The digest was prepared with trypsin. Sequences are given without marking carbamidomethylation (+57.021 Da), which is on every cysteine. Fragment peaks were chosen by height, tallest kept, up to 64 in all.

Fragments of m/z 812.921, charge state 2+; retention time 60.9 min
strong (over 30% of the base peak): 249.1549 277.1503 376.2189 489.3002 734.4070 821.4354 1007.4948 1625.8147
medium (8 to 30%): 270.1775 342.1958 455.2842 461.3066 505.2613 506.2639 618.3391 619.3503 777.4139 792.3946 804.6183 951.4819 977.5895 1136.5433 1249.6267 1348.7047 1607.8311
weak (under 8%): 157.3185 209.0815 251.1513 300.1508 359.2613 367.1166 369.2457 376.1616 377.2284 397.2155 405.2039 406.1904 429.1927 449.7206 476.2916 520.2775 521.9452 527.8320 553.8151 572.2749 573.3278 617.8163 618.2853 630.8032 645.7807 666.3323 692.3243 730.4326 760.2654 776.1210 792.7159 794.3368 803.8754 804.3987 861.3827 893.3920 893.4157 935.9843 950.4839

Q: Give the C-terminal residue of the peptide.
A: The residue is lysine (K).

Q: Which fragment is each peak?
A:
* 376.22 = b3
* 277.15 = b2
* 1007.49 = y9
* 821.44 = y7
* 734.41 = y6
* 489.30 = b4
* 249.15 = a2
* 1136.54 = y10
* 1249.63 = y11
* 1348.70 = y12
* 618.34 = b5
* 461.31 = a4
* 619.35 = y5-H2O
* 505.26 = int. YVIE
* 359.26 = y3
* 429.19 = int. IEGE
* 950.48 = y8
* 804.40 = b7
* 300.15 = int. IEG
* 666.33 = y12-NH3++

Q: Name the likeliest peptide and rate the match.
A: LYVIEGESPYDIVK
Certainty: very strong, 99%

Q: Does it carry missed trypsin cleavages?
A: No.

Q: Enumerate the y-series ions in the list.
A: y3, y6, y7, y8, y9, y10, y11 and y12.

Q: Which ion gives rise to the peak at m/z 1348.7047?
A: The peak at m/z 1348.7047 is y12: the last 12 residues (VIEGESPYDIVK), charge 1+.

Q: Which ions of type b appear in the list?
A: b2, b3, b4, b5 and b7.